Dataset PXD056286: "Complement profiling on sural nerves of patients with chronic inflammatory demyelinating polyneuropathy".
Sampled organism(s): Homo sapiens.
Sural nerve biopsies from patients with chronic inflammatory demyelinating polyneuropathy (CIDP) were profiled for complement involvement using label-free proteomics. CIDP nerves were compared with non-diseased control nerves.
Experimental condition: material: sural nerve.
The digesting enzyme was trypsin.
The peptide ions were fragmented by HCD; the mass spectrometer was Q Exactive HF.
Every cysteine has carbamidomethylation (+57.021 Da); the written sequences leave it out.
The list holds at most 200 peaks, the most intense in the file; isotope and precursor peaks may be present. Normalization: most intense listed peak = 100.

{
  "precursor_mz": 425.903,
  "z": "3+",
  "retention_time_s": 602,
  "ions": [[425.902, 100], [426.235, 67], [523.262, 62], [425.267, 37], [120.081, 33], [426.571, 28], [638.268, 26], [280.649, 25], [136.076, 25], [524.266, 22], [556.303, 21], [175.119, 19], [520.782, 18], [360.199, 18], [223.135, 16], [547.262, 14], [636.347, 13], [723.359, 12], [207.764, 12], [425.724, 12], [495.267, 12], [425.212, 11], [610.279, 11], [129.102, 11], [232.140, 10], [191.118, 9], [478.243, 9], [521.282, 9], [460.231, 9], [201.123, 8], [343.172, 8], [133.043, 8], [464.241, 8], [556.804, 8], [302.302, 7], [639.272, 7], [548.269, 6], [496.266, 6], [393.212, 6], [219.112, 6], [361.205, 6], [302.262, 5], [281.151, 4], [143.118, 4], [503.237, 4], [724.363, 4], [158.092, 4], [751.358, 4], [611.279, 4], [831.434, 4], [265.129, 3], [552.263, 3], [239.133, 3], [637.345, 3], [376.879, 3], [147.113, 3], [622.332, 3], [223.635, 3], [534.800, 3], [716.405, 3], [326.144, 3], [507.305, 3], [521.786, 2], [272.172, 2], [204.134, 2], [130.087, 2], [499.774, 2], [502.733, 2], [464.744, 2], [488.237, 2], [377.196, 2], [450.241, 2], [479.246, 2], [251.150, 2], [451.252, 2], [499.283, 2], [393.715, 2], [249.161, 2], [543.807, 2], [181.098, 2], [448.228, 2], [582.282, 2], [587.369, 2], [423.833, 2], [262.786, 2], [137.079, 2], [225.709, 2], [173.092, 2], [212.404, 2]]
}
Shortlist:
1. FALVREDRGGR [high]
Modified residues: none
Explained intensity: 46%
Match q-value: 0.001
From protein: Alpha-1B-glycoprotein (A1BG, P04217)
Location: 334-344
Protein's organism: Homo sapiens
Order taken from the database: L3-R5, R8-G9
Marked peaks: 425.902 (prec^3); 426.235 (prec^3 isotope); 120.081 (F immonium); 426.571 (prec^3 2nd isotope); 280.649 (y5^2); 556.303 (y10-NH3^2); 175.119 (y1); 520.782 (y9-NH3^2); 223.135 (y4^2); 232.140 (y2); 191.118 (a2); 521.282 (y9-NH3^2 isotope); 464.241 (y8-NH3^2); 556.804 (y10-NH3^2 isotope); 219.112 (b2); 281.151 (y5^2 isotope); 158.092 (y1-NH3); 831.434 (b7); 376.879 (y10^3); 223.635 (y4^2 isotope); 716.405 (b6); 521.786 (y9-NH3^2 2nd isotope); 464.744 (y8-NH3^2 isotope); 587.369 (b5)
Likely also present: RYGTCIYQGR/3 at m/z 425.21, with 360.199 (y3); 478.243 (b4); 523.262 (y4); 636.347 (y5); 638.268 (b5); 751.358 (b6)